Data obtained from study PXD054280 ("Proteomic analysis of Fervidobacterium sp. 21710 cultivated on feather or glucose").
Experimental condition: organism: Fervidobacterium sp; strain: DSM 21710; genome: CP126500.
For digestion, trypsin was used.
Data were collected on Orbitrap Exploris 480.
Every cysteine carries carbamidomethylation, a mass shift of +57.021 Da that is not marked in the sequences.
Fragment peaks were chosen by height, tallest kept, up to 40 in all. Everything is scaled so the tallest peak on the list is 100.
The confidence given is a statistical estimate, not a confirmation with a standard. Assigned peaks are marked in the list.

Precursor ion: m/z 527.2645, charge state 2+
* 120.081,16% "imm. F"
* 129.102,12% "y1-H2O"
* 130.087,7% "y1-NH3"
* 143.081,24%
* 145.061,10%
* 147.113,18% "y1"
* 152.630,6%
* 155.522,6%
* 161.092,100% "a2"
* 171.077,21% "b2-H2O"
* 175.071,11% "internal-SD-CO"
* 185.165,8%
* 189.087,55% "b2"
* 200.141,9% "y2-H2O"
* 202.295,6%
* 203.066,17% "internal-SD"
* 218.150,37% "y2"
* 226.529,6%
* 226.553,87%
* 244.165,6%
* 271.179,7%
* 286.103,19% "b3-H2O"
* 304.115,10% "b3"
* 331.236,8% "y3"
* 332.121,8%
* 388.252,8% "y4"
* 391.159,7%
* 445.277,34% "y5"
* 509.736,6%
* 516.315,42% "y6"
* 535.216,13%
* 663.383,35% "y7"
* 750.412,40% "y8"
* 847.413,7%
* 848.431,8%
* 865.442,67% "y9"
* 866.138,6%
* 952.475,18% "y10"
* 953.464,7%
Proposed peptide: TSDSFAGGIAK [99%]
Formula: C45H72N12O17 | Calculated mass: 1052.5138 Da | Precursor mass error: +0.6 ppm | Share of listed intensity explained: 72% | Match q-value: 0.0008 | Precursor neutral mass: 1052.514 Da | Cleavage: one end was not made by the enzyme